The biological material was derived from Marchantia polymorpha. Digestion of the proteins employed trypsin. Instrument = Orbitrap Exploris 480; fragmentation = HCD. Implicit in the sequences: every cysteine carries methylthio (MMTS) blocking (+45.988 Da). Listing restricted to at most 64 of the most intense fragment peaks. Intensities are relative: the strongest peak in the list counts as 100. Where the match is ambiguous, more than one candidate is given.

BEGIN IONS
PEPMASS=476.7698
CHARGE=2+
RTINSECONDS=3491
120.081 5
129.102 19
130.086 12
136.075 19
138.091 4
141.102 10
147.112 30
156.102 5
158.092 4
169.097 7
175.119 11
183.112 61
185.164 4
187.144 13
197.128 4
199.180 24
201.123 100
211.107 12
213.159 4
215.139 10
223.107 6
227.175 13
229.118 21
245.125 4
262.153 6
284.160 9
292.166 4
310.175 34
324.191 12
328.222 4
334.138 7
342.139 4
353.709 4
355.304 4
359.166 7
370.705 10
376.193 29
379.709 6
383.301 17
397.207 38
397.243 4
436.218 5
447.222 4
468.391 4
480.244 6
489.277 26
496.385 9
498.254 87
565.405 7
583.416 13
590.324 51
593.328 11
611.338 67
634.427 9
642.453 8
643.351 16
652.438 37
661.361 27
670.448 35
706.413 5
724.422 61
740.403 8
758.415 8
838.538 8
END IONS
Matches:
#1 EVLLTSYK (99%)
Formula: C44H73N9O14
Cleavages seen: 6 of 7
Precursor neutral mass: 951.525 Da
Order not shown by the fragments: E1-V2
Peaks accounted for: 129.102 is y1-H2O, 130.086 is y1-NH3, 136.075 is imm(Y), 147.112 is y1, 185.164 is int(VL-CO), 187.144 is int(LT-CO), 197.128 is int(LT-H2O), 199.180 is int(LL-CO), 201.123 is a2, 211.107 is b2-H2O, 213.159 is int(VL), 215.139 is int(LT), 227.175 is int(LL), 229.118 is b2, 292.166 is y2-H2O, 310.175 is y2, 324.191 is b3-H2O, 328.222 is int(LLT), 353.709 is y6-H2O++, 397.207 is y3, 480.244 is y4-H2O, 498.254 is y4, 593.328 is y5-H2O, 611.338 is y5, 706.413 is y6-H2O, 724.422 is y6